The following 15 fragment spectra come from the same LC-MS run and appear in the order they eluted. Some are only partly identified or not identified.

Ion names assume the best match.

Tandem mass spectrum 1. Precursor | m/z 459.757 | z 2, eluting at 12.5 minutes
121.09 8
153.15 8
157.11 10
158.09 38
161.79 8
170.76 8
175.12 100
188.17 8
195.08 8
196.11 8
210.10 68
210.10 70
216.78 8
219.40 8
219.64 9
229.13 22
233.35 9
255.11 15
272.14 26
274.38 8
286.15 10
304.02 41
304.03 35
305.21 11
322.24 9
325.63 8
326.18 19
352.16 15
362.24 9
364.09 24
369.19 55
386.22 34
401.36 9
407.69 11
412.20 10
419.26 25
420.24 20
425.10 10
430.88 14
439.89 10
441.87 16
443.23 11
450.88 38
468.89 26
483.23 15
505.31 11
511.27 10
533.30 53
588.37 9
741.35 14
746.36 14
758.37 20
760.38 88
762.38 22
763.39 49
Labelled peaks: 157.11 y1-H2O | 158.09 y1-NH3 | 175.12 y1 | 305.21 cleaved tag | 362.24 b1 | 369.19 y4-NH3 | 386.22 y4 | 419.26 b2 | 443.23 y5 | 483.23 y6-NH3 | 505.31 a4 | 533.30 b4
Peptide call: (+304.21)-GGGGGGPR (75%)

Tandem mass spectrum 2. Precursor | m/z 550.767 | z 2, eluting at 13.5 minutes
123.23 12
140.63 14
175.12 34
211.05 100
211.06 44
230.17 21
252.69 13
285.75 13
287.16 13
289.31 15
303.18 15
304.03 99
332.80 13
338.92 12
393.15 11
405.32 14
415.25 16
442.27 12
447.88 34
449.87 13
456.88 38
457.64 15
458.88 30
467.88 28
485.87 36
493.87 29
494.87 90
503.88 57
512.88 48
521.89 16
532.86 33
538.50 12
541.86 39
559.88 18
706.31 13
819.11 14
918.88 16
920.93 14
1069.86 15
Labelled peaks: nothing assigned
Peptide call: no peptide assigned

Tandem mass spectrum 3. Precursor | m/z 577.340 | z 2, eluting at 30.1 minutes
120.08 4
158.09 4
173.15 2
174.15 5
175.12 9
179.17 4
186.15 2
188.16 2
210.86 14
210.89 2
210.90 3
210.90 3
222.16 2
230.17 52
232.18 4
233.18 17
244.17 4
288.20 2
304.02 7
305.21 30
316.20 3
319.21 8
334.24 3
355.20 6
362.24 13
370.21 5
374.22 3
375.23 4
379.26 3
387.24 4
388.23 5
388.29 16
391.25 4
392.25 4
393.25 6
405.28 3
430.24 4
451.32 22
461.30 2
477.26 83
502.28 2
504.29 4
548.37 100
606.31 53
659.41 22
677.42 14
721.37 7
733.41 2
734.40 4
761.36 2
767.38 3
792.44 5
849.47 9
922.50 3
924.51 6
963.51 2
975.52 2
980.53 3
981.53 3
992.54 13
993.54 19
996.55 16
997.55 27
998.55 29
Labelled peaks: nothing assigned
Peptide call: no confident match

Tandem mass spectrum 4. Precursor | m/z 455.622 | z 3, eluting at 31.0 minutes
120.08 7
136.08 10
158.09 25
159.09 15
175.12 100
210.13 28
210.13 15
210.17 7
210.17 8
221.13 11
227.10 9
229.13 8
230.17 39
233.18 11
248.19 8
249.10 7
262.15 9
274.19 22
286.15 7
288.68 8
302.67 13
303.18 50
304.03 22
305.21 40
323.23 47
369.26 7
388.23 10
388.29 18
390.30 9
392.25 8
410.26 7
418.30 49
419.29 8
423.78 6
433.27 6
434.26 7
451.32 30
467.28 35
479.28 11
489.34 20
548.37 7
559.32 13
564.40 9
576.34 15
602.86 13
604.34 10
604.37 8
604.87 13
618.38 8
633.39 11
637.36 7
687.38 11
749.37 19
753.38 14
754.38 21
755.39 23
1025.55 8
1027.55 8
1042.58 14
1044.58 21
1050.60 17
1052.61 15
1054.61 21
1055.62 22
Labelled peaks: nothing assigned
Peptide call: unassigned

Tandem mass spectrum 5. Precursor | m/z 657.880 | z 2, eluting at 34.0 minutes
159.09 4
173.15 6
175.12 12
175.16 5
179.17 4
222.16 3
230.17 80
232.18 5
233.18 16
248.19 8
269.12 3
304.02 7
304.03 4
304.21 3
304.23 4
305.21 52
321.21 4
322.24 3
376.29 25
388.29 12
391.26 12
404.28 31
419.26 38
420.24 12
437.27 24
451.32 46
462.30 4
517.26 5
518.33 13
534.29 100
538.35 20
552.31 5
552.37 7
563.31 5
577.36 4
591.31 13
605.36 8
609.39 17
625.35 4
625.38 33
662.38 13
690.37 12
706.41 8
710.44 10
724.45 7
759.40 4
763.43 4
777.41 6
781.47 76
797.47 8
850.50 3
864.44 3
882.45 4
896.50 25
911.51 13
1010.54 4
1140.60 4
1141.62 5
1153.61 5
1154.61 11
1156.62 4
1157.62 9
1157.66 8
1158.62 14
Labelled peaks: nothing assigned
Peptide call: unknown

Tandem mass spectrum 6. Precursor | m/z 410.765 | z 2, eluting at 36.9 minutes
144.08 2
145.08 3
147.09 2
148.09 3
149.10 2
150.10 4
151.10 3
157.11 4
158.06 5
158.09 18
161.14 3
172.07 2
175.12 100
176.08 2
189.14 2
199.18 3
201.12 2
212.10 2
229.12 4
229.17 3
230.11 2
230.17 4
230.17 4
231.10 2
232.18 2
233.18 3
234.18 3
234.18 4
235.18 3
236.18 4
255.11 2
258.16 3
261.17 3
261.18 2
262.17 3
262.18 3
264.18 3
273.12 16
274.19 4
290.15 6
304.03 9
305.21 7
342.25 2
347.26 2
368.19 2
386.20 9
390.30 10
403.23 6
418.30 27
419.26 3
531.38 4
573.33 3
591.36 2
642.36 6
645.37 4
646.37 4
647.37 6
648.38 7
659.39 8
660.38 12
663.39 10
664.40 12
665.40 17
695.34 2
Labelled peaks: nothing assigned
Peptide call: no confident match

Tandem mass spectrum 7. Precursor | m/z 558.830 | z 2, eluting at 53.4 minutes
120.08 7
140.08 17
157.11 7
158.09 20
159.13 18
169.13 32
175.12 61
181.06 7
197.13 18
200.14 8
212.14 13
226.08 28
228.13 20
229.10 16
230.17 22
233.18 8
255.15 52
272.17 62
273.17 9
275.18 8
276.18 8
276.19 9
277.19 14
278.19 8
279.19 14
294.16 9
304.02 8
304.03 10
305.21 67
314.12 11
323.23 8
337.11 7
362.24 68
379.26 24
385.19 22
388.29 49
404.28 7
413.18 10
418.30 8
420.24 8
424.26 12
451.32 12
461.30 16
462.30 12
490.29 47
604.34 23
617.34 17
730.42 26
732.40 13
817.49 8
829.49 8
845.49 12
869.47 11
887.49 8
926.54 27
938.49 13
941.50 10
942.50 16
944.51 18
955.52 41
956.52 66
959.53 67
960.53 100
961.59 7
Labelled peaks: 157.11 y1-H2O | 158.09 y1-NH3 | 175.12 y1 | 255.15 y2-NH3 | 272.17 y2 | 305.21 cleaved tag | 732.40 b4 | 817.49 a5 | 845.49 b5
Peptide call: (+304.21)-MPAQIPR (70%)

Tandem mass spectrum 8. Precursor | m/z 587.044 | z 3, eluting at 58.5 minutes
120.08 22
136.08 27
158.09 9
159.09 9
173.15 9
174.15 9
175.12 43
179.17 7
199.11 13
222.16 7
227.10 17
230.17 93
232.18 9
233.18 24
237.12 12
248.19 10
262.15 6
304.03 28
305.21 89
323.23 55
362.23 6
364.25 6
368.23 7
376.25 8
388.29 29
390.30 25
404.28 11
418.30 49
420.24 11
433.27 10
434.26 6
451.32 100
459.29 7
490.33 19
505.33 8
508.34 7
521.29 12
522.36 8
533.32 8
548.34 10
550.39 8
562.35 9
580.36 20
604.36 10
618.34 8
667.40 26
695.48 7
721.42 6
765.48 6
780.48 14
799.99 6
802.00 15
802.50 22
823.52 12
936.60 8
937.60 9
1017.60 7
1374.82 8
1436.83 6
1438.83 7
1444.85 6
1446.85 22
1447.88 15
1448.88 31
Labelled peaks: 305.21 cleaved tag | 390.30 a1 | 418.30 b1 | 451.32 y1 | 490.33 b3^2 | 562.35 y2-H2O | 580.36 y2 | 667.40 y3 | 780.48 y4
Peptide call: (+304.21)-LK(+304.21)ELSEK(+304.21) (85%)
Molecular formula: C61[13C]21H142N12[15N]6O22
Backbone bonds with an ion: 5 of 6

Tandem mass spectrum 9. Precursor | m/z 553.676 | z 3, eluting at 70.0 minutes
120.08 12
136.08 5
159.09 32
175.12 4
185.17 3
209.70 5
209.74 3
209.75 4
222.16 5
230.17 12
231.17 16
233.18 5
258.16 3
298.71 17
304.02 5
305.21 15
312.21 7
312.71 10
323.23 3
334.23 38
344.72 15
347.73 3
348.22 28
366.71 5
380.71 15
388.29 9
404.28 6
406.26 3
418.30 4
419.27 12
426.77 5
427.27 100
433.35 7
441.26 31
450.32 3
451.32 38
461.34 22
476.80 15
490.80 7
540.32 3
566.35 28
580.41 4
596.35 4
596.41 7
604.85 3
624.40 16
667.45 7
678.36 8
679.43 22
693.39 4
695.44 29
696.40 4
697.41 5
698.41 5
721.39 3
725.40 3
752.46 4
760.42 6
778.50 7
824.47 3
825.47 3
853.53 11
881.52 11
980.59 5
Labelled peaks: nothing assigned
Peptide call: unidentified

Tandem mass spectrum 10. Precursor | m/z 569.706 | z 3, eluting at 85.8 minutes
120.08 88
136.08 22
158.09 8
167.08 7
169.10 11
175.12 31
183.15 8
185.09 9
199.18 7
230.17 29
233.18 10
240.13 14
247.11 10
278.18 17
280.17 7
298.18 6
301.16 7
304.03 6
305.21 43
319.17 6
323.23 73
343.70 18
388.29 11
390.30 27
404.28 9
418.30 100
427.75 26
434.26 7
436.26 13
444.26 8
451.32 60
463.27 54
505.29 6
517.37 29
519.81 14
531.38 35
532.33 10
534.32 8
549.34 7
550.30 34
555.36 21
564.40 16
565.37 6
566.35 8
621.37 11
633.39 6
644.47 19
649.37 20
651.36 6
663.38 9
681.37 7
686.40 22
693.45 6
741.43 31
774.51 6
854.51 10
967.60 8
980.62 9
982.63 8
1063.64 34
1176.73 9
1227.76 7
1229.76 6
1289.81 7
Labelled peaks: 305.21 cleaved tag | 390.30 a1 | 418.30 b1 | 451.32 y1 | 531.38 b2 | 532.33 y6^2 | 564.40 y2 | 644.47 b3 | 693.45 y3 | 1176.73 y7 | 1289.81 y8
Peptide call: (+304.21)-LLLLEQELK(+304.21) (45%)

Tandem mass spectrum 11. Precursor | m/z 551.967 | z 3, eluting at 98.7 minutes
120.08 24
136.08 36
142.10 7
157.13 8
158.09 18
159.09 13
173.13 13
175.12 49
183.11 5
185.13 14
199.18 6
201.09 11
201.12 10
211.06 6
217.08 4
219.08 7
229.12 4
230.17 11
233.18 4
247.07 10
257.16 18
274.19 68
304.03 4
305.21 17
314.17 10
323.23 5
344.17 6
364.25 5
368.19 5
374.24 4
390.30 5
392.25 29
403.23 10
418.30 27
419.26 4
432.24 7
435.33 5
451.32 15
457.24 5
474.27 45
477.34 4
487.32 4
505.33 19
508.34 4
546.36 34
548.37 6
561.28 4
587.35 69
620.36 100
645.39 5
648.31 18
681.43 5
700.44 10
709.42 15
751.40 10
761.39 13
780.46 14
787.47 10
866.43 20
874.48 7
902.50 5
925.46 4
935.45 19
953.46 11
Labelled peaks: nothing assigned
Peptide call: no reliable match

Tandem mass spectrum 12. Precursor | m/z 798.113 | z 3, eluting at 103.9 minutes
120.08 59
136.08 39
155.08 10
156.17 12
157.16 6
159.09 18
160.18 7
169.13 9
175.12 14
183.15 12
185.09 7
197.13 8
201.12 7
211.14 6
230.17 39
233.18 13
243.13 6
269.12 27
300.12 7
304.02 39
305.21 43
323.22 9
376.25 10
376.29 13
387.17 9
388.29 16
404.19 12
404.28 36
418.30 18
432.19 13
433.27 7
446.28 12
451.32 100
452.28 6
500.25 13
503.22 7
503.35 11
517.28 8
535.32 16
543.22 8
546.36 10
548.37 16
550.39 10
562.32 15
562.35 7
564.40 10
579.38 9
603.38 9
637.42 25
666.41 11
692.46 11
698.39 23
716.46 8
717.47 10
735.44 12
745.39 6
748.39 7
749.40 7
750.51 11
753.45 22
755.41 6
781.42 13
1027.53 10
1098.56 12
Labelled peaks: 136.08 Imm-Y | 269.12 int. PGN | 305.21 cleaved tag | 376.29 a1 | 404.28 b1 | 432.19 int. PGNY | 451.32 y1 | 535.32 b2 | 550.39 y2 | 637.42 y3 | 698.39 b3 | 750.51 y4 | 781.42 b4-H2O | 1027.53 b6 | 1098.56 b7
Peptide call: (+304.21)-VMYTPMAPGNYLISVK(+304.21) (95%)
Molecular formula: C98[13C]14H180N20[15N]4O28S2
Backbone bonds with an ion: 9 of 15

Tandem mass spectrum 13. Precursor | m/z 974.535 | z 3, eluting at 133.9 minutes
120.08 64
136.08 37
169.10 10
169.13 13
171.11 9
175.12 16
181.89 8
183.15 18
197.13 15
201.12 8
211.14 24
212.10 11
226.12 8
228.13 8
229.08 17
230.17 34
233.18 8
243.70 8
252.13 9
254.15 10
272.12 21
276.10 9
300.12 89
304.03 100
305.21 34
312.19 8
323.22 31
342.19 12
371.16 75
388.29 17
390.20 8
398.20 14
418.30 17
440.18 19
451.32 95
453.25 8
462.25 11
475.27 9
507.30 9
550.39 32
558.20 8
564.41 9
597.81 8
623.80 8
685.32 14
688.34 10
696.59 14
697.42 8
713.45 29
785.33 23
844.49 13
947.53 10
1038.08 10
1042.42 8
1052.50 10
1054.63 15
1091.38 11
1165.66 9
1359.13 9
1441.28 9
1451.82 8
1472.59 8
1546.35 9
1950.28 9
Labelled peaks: nothing assigned
Peptide call: none found

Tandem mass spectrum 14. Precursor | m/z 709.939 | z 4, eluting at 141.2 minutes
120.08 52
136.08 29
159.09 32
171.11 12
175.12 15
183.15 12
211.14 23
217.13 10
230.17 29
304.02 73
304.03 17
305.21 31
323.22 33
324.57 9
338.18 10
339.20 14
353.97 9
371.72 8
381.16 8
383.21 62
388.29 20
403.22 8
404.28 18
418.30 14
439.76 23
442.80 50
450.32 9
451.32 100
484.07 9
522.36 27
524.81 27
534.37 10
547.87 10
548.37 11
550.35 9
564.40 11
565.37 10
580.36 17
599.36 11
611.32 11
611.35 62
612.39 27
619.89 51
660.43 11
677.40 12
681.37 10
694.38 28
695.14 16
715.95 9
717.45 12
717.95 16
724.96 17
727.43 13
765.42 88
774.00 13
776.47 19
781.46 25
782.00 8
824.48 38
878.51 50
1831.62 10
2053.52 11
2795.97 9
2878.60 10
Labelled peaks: 305.21 cleaved tag | 418.30 b1 | 451.32 y1 | 580.36 y2 | 599.36 b5^2 | 765.42 b4
Peptide call: (+304.21)-LEAM(+15.99)K(+304.21)TLATLK(+304.21)QEK(+304.21) (65%)

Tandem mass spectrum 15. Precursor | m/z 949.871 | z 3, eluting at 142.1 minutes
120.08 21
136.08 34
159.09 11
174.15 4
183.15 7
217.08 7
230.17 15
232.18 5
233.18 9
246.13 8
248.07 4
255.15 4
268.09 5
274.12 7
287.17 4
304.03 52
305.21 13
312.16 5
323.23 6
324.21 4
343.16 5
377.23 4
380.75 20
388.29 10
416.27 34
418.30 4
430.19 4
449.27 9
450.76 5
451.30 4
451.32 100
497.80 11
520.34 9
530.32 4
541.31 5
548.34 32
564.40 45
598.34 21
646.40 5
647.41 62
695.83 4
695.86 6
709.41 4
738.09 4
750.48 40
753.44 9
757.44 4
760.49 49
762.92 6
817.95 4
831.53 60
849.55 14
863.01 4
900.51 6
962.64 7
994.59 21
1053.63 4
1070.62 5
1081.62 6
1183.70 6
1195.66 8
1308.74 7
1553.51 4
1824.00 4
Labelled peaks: nothing assigned
Peptide call: unidentified

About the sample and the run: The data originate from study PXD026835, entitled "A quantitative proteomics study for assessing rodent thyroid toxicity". The sample was prepared from Rattus norvegicus. Tissue lysed in RIPA buffer with inhibitors; SP3 digestion with trypsin; TMTpro 16-plex labelling; two fractions; nano-LC (UltiMate 3000, NanoMate ESI) on Q Exactive HF, top-15 data-dependent acquisition. The sample: strain: Wistar (RjHan:WI), male; material: liver; fraction: 1. Enzyme: trypsin. Instrument and fragmentation method: Q Exactive HF, HCD.